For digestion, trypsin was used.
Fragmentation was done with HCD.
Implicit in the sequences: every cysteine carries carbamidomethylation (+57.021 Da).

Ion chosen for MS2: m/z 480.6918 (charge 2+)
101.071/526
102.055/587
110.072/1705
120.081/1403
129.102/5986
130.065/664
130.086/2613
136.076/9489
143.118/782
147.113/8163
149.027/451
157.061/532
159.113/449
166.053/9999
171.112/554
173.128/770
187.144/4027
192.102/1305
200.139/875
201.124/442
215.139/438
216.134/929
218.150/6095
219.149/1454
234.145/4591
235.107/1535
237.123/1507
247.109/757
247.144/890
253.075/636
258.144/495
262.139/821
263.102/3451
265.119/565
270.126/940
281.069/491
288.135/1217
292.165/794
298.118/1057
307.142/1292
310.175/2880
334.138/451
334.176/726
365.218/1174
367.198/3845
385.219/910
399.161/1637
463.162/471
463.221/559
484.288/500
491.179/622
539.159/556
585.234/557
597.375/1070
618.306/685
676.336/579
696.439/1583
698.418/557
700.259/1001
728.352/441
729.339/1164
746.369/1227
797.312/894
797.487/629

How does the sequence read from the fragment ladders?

Neutral precursor mass: 959.369 Da, from m/z 480.6918 at charge 2+.

Reading the y ions from the C-terminus, with water plus a proton (19.018) as the start:
y1 147.113: +128.095 = K
y2 307.142: +160.029 = C(+57.02)
y4 585.234: +278.092 = maybe D + Y, or F + M, or M + M(+15.99); order not shown
y5 700.259: +115.025 = D
y6 797.312: +97.053 = P
How far from the last y ion to MH+? 163.06 = Y

From these steps alone: YPD(278.092 Da)CK.

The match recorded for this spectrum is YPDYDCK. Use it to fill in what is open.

- YD: calculated 278.090, observed 278.092
Whole peptide: calculated 959.369 Da, measured 959.369.

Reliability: 0.95
Assigned peaks: [(129.102, "y1-H2O"), (130.086, "y1-NH3"), (136.076, "Y immonium"), (147.113, "y1"), (307.142, "y2"), (399.161, "y6++"), (491.179, "PDYD internal"), (585.234, "y4"), (700.259, "y5"), (797.312, "y6")]